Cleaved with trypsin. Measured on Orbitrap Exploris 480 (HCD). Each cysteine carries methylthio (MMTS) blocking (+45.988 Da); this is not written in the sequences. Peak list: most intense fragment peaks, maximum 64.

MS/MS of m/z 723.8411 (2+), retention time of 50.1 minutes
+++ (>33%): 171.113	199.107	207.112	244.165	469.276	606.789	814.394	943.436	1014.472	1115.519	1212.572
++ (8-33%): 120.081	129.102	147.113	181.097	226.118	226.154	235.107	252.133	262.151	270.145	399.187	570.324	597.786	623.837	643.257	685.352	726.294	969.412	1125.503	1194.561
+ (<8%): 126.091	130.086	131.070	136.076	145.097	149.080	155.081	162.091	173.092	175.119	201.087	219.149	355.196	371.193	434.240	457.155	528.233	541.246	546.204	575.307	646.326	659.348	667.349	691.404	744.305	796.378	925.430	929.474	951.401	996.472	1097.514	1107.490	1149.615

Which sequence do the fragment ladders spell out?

The precursor sits at m/z 723.8411 with charge 2+, so the neutral mass is 1445.668 Da.

y ladder from the C-terminus, baseline water + proton = 19.018:
y1 147.113: +128.095 = K
y2 244.165: +97.052 = P
y4 469.276: +225.111 = perhaps P + Q (order unknown)
y5 570.324: +101.048 = T
y6 685.352: +115.028 = D
y7 814.394: +129.042 = E
y8 943.436: +129.042 = E
y9 1014.472: +71.036 = A
y10 1115.519: +101.047 = T
y11 1212.572: +97.053 = P
Last y ion to MH+: 234.10 = perhaps A + Y, or F + S, or H + P (order unknown)

Result: [234.10]PTAEEDT[225.111]PK, incomplete where a mass is shown.

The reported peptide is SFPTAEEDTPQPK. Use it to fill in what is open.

SF accounts for the 234.10 gap (calc. 234.100).
PQ accounts for the 225.111 gap (calc. 225.111).
Peptide mass: 1445.667 Da (calculated).

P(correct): 0.99
Fragment annotation:
- y1, 147.113
- y2, 244.165
- y4, 469.276
- y5, 570.324
- y6, 685.352
- y7, 814.394
- y8, 943.436
- y9, 1014.472
- y10, 1115.519
- y11, 1212.572
- y11++, 606.789
- b2, 235.107
- y1-H2O, 129.102
- y1-NH3, 130.086
- y2-H2O, 226.154
- y3-NH3, 355.196
- y7-H2O, 796.378
- y7-NH3++, 399.187
- y8-H2O, 925.430
- y10-H2O, 1097.514
- y11-H2O, 1194.561
- y11-H2O++, 597.786
- a2, 207.112
- internal TA-CO, 145.097
- internal TA-H2O, 155.081
- internal PT-CO, 171.113
- internal TA, 173.092
- internal PT-H2O, 181.097
- internal PT, 199.107
- internal AE, 201.087
- internal PQ, 226.118
- internal PTA-H2O, 252.133
- internal PTA, 270.145
- internal PTAEED, 643.257
- imm. F, 120.081